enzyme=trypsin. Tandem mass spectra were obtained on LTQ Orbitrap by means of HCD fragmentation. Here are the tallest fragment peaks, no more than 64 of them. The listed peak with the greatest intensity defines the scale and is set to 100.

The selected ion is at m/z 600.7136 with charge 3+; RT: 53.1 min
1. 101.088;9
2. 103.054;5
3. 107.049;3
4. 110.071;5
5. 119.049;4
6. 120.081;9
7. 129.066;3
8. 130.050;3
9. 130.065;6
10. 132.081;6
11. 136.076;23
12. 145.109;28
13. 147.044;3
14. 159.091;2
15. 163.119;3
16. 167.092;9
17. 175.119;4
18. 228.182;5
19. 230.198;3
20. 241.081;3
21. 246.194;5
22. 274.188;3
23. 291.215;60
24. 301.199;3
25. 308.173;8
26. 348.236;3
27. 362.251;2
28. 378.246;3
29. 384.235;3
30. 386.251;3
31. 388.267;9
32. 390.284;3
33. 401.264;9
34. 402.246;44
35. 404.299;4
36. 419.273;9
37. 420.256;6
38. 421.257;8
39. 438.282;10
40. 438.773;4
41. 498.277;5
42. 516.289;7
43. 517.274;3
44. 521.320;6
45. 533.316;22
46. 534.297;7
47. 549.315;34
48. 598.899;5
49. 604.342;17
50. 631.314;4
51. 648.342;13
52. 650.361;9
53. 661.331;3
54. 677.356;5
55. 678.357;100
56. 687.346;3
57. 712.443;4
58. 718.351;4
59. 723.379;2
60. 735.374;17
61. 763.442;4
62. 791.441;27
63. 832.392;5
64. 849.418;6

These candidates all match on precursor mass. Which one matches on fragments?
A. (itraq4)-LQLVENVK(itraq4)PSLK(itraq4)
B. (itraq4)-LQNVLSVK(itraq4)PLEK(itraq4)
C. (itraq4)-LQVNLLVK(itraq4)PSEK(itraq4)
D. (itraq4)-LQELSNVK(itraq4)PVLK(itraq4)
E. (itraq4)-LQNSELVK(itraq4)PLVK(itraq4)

C
Totals of matched b and y ions: 3 for A, 4 for B, 7 for C, 3 for D and 3 for E.

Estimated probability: 99%
Fragment annotation: 291.215: y1, 402.246: y2-H2O, 145.109: cleaved tag, 604.342: y4, 420.256: y2, 598.899: b8^2, 438.773: y5^2, 712.443: b5, 274.188: y1-NH3, 386.251: b2, 230.198: a1